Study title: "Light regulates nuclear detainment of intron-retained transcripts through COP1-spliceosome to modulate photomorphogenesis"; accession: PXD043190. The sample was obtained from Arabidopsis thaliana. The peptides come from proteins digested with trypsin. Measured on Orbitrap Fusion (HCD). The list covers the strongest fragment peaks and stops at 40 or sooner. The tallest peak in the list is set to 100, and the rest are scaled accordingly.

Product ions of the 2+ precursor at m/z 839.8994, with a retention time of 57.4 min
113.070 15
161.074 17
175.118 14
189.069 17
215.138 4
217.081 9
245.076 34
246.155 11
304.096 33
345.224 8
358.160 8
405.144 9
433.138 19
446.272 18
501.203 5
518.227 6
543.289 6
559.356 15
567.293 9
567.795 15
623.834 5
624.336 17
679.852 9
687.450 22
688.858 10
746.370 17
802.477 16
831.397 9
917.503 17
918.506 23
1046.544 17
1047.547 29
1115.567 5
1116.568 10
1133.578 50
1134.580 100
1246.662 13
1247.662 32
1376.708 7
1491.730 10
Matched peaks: 175.118 (y1) | 246.155 (y2) | 345.224 (y3) | 446.272 (y4) | 559.356 (y5) | 687.450 (y6) | 802.477 (y7) | 917.503 (y8) | 1046.544 (y9) | 1133.578 (y10) | 567.293 (y10^2+) | 1246.662 (y11) | 623.834 (y11^2+) | 189.069 (b2) | 304.096 (b3) | 433.138 (b4) | 1115.567 (y10-H2O) | 161.074 (a2) | 405.144 (a4) | 215.138 (int(LT)) | 217.081 (int(SE)) | 245.076 (int(DE)) | 358.160 (int(DEL))
Assignment: GMDELSEDDKLTVAR - very strong
Formula: C68H115N19O28S | Error: -2.2 ppm | Backbone bonds with an ion: 13 of 14 | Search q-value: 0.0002 | Specificity: one end was not made by the enzyme | Order taken from the database: G1-M2